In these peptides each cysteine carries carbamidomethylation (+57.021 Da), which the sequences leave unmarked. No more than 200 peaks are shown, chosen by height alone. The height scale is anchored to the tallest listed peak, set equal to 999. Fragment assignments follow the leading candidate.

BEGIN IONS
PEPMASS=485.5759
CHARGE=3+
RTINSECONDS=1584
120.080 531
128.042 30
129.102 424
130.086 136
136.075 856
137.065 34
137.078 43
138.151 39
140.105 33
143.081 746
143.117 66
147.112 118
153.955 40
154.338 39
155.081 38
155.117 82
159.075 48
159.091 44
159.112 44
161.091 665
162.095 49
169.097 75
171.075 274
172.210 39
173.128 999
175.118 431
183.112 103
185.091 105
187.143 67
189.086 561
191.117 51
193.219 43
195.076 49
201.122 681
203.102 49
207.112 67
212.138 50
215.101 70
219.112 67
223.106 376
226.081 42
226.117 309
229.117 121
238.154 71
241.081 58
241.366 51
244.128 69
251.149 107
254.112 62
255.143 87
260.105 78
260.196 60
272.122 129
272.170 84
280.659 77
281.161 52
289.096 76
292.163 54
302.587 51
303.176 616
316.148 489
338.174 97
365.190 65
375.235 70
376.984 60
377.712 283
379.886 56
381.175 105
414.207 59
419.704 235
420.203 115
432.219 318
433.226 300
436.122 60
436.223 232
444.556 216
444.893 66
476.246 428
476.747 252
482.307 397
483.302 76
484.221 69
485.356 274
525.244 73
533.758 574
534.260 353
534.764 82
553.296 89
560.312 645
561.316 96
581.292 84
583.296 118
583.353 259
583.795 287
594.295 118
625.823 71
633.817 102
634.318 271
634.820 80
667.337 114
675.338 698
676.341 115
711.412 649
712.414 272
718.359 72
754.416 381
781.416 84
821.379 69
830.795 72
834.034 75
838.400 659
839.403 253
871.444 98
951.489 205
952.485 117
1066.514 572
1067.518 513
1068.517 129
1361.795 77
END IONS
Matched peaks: 175.118 is y1 +R; 303.176 is y2 +Q; 432.219 is y3 +E; 560.312 is y4 +K; 280.659 is y4++; 675.338 is y5 +D; 338.174 is y5++; 838.400 is y6 +Y; 419.704 is y6++; 951.489 is y7 +L; 476.246 is y7++; 1066.514 is y8 +D; 533.758 is y8++; 583.296 is y9++ +V; 633.817 is y10++ +T; 189.086 is b2 +ST; 414.207 is y3-H2O; 821.379 is y6-NH3; 525.244 is y8-NH3++; 171.075 is b2-H2O; 272.122 is b3-H2O; 161.091 is a2; 173.128 is int(TV-CO); 183.112 is int(TV-H2O); 185.091 is int(TT-H2O); 201.122 is int(TV); 203.102 is int(TT); 215.101 is int(VD); 229.117 is int(DL); 244.128 is int(DK); 316.148 is int(TVD); 136.075 is Y immonium; 137.078 is Y immonium iso1; 162.095 is a2 iso1; 281.161 is y4++ iso1; 420.203 is y6++ iso1; 476.747 is y7++ iso1; 534.260 is y8++ iso1; 534.764 is y8++ iso2; 561.316 is y4 iso1; 676.341 is y5 iso1; 839.403 is y6 iso1; 952.485 is y7 iso1; 1067.518 is y8 iso1; 1068.517 is y8 iso2
What it could be:
  STTVDLYDKEQR (confidence 99%)
Chemical formula: C61H99N17O24; Precursor error: +0.7 ppm; Matched intensity: 57%; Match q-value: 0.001; Neutral mass: 1453.706 Da; Specificity: one end was not made by the enzyme; Order not shown by the fragments: S1-T2

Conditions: The biological material was derived from Saccharomyces cerevisiae. The study compares the two isoforms of the yeast oligosaccharyltransferase complex, containing either Ost3p or Ost6p, purified from engineered strains that express only one isoform. Mass spectrometry of the purified complexes measured glycosylation site occupancy (after EndoH treatment) and site-specific glycan profiles on the complex glycoproteins Stt3p, Wbp1p and Ost1p. Kinetic assays with synthetic peptides and lipid-linked oligosaccharides were done separately by UPLC. Experimental condition: strain: BY4742 derivative; material: purified oligosaccharyltransferase complex; genotype: OST3 complex only (ost6 deletion, OST3 overexpression, OST4-1D4 tag); extract: tryptic peptides, EndoH deglycosylated. Proteolysis was carried out with trypsin. Instrument used: Q Exactive. Fragmentation used: HCD.